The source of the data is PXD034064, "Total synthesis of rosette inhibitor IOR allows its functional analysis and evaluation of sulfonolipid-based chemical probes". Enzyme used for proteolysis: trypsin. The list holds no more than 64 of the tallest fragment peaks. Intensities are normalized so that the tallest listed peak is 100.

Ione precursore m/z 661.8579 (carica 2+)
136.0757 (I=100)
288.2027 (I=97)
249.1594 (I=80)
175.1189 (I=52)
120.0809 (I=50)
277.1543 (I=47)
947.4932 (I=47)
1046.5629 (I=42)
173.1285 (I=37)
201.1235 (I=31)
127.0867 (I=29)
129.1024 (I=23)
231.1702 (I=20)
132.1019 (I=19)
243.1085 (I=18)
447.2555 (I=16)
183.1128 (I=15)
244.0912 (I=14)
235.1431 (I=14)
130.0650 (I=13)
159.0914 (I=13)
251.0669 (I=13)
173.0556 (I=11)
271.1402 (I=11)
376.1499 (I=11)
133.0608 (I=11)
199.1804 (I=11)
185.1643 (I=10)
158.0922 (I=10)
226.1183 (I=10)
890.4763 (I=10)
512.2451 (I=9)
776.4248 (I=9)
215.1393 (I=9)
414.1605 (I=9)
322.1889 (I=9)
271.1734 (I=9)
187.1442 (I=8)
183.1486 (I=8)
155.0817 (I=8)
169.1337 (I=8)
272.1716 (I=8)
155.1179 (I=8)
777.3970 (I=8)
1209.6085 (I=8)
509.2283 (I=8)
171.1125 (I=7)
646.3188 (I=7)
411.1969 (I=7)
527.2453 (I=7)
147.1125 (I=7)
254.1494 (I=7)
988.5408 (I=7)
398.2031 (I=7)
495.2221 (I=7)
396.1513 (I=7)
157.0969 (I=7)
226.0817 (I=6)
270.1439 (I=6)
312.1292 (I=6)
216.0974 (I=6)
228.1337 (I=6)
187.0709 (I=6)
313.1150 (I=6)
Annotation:
- y1, 175.12
- y2, 288.20
- y6, 776.42
- y7, 890.48
- y8, 947.49
- y9, 1046.56
- b2, 277.15
- y1-NH3, 158.09
- y2-NH3, 271.17
- y5-NH3, 646.32
- a2, 249.16
- int(VG-CO), 129.10
- int(VG), 157.10
- int(NL), 228.13
- int(VGN), 271.14
- int(PYD), 376.15
- imm(Y), 136.08
Call: IYVGNLPYDIR
Confidence in the match: 0.99
Mods: none
Formula: C62H95N15O17
Calculated monoisotopic mass: 1321.7030 Da
Intensity explained: 50%
Bond coverage: 6 of 10
Source protein: Splicing factor (PTSG_09945, F2UNM0)
Protein positions: 6-16
Residues the ladder does not order: I1-Y2, L6-D9